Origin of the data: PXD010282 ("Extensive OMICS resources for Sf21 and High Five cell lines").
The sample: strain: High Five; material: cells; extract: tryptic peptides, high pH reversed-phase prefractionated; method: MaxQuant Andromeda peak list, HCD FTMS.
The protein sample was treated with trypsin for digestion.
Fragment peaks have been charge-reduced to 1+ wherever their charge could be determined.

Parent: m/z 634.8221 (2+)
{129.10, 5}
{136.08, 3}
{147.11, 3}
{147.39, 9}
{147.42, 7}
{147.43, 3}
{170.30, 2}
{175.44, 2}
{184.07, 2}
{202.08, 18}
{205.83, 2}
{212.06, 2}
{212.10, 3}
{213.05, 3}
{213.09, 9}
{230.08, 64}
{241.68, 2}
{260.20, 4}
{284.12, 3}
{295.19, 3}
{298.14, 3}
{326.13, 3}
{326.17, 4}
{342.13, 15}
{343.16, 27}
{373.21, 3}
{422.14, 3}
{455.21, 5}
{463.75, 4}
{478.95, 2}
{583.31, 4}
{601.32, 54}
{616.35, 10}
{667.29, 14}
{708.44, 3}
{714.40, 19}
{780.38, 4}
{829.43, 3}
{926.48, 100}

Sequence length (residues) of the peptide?
Its length is 11 residues.

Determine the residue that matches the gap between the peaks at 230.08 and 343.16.
Taking the difference yields 113.08, in agreement with leucine or isoleucine (L/I), residue mass 113.08.

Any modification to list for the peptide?
No reportable modification.

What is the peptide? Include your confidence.
NDIPDIPEDIK
Assignment confidence: almost certain, 99%
Other contenders: none

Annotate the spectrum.
129.10 y1-H2O | 147.11 y1 | 202.08 a2 | 212.06 b2-H2O | 213.05 b2-NH3 | 213.09 int. PD | 230.08 b2 | 260.20 y2 | 326.13 b3-NH3 | 326.17 int. DIP | 342.13 int. PED | 343.16 b3 | 455.21 int. DIPE | 463.75 y8++ | 583.31 y5-H2O | 601.32 y5 | 667.29 int. PDIPED | 714.40 y6 | 829.43 y7 | 926.48 y8